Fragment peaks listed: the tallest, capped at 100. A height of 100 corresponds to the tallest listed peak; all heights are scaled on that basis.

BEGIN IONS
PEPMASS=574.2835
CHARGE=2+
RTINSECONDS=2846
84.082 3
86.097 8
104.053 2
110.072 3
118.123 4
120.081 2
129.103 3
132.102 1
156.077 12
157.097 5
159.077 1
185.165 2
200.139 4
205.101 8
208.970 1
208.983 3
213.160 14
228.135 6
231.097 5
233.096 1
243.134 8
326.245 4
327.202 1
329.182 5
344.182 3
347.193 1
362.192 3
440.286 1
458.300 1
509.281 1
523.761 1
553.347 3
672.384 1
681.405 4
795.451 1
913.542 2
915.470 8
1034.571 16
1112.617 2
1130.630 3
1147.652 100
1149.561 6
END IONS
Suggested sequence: TMNEKQLFH
Est. probability: 95%
Mods: none
Elemental formula: C50H78N14O15S
Theoretical neutral mass: 1146.5492 Da
Observed mass: 1146.552 Da
Residues the ladder does not order: N3-E4, K5-F8
Interpreted peaks: 156.077: y1; 672.384: y5; 915.470: y7; 523.761: y8²⁺; 233.096: b2; 205.101: a2; 84.082: immonium K-NH3; 86.097: immonium L/I; 104.053: immonium M; 110.072: immonium H; 120.081: immonium F

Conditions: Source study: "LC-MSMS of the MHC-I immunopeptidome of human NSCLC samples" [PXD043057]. Species sampled: Homo sapiens. Experimental condition: material: lung tumor tissue; clinical group: non-small cell lung carcinoma; extract: MHC class I immunoprecipitation (W6/32), eluted peptides. The peptides were not produced by a protease digestion step. MS instrument: orbitrap.